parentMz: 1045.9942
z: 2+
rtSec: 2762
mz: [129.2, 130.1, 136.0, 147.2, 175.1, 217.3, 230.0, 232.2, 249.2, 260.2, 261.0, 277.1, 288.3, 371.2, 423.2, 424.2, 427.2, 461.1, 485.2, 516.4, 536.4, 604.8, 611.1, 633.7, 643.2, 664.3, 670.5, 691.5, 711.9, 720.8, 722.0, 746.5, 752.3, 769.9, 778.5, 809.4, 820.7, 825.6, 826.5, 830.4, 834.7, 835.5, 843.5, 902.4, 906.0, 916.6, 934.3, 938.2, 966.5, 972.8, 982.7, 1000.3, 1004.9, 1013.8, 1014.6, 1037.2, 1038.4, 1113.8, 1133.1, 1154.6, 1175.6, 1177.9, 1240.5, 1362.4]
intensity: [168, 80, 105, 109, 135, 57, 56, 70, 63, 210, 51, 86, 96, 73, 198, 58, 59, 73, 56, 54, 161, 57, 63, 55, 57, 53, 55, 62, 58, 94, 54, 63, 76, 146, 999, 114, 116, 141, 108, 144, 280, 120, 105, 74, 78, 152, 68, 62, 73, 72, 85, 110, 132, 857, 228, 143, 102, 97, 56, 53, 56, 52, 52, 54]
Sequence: SEMHANRPDSDSLDIYLK
Reliability: 99%
PTMs: none; Elemental formula: C88H139N25O32S; Calculated monoisotopic mass: 2089.9739 Da; From protein: Geranylgeranyl reductase (MSMEI_0998, I7G7T9); Protein positions: 182-199; Neutral mass: 2089.974 Da; Order not fixed by the main ion series: S1-E2, M3-H4, A5-S10
Labelled peaks:
129.2 → y1-H2O
136.0 → imm(Y)
147.2 → y1
217.3 → b2
260.2 → y2
423.2 → y3
424.2 → y3 isotope
485.2 → b4
536.4 → y4
664.3 → b12 2+
720.8 → b13 2+
746.5 → y6-H2O
778.5 → b14 2+
809.4 → b7-NH3
916.6 → b16 2+
966.5 → y8
1037.2 → parent-H2O 2+
1240.5 → b11

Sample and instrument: Sample source (organism): Mycolicibacterium smegmatis. Experimental condition: material: whole cells; medium: Middlebrook 7H9; time: mid-exponential phase (OD600 0.8); genotype: nagA deletion mutant. Digestion: trypsin. The spectra were recorded on Orbitrap Fusion. Fragment masses are of low resolution, good to about 0.5 m/z.